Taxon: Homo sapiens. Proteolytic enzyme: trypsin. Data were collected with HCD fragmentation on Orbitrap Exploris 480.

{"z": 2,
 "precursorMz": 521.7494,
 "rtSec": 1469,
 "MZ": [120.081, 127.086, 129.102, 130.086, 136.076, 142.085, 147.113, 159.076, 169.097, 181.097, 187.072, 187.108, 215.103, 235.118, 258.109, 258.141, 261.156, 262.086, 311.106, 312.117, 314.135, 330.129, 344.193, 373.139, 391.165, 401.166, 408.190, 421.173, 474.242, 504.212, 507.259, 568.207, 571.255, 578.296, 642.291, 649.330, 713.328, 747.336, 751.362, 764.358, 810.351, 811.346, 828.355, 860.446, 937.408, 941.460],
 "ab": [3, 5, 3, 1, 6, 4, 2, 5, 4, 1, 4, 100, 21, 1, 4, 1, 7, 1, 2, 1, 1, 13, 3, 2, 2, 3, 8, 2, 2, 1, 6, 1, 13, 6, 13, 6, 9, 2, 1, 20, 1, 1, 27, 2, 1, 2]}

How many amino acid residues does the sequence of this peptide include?
9 amino acid residues.

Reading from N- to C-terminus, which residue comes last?
Lysine [K].

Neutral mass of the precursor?
The m/z less the proton mass (1.00728), all multiplied by 2, is 1041.484 Da.

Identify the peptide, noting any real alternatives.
{"SVTSLM[+15.9949]M[+15.9949]NK": "very likely"}

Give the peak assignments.
147.11 y1, 261.16 y2, 408.19 y3, 187.11 b2, 129.10 y1-H2O, 130.09 y1-NH3, 344.19 y3-CH4SO, 391.17 y3-NH3, 169.10 b2-H2O
Likely interfering peptide: DVDAAYM[+15.9949]NK (2+, m/z 521.73): 215.10 b2, 330.13 b3, 401.17 b4, 571.26 y4, 642.29 y5, 713.33 y6, 828.36 y7